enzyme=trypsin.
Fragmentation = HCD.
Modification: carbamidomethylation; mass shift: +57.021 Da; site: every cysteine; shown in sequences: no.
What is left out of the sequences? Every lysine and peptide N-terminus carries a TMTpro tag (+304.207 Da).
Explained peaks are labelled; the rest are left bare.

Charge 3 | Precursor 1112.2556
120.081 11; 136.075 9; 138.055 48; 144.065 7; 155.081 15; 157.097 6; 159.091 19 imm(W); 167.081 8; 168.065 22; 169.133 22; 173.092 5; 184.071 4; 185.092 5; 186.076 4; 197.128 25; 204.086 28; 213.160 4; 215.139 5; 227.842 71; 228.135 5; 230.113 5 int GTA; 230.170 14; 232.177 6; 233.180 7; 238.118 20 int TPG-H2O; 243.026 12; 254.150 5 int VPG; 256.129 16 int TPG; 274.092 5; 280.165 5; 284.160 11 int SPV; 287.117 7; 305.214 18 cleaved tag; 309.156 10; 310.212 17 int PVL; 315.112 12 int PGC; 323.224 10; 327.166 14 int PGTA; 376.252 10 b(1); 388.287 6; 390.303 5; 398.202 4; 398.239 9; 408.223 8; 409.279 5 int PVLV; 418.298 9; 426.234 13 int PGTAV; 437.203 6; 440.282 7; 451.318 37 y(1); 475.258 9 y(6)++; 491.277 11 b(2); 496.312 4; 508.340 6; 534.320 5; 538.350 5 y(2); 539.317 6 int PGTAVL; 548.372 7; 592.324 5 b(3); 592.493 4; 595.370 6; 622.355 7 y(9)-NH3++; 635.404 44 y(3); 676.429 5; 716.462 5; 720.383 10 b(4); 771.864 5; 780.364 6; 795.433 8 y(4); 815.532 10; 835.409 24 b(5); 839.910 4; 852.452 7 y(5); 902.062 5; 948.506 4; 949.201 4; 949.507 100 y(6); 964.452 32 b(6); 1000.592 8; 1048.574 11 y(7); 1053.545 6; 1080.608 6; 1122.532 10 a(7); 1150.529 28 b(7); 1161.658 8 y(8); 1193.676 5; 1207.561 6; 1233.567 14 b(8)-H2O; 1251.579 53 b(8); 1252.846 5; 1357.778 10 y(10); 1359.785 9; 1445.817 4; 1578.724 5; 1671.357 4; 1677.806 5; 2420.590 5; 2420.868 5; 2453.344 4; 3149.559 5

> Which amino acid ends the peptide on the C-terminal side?
K, that is, lysine.

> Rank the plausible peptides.
  ADTQDEWTPGTAVLTSPVLVPGCPSK (confidence 99%)

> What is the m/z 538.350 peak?
m/z 538.350 corresponds to y(2), i.e. the last 2 residues (SK), charge 1+.